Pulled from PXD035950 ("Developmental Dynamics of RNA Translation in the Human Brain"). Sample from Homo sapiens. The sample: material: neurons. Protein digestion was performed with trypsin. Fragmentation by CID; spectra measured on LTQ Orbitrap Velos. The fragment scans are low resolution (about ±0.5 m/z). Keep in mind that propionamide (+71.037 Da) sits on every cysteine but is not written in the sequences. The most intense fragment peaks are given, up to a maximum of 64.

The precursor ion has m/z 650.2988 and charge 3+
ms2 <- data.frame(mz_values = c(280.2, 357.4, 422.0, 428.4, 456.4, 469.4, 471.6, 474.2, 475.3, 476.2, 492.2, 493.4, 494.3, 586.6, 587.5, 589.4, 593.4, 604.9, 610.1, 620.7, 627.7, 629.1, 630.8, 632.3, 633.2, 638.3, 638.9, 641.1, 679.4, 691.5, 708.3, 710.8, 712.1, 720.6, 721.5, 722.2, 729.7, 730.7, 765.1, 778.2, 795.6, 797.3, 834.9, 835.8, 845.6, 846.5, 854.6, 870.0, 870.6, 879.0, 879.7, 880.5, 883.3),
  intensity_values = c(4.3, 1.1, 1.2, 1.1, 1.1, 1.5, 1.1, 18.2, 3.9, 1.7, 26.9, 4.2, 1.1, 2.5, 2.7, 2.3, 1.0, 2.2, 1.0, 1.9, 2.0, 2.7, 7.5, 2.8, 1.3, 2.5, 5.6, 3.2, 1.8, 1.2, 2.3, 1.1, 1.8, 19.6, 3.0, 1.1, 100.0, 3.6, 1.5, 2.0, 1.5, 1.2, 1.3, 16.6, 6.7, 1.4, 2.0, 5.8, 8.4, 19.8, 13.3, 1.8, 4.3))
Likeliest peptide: IQHSITAQDHQPTPDSC - secure, 99%
Mods: only the fixed ones
Chemical formula: C80H125N25O30S
Calculated mass: 1947.8745 Da
Precursor error: +0.0 ppm
Matched intensity: 67%
Protein's organism: Homo sapiens
Labelled peaks: 280.2 is y2, 474.2 is y4-18, 475.3 is y4-18 isotope, 492.2 is y4, 493.4 is y4 isotope, 720.6 is b13-18(2+), 729.7 is b13(2+), 835.8 is b15(2+), 854.6 is y15(2+), 870.0 is b16-18(2+), 879.0 is b16(2+)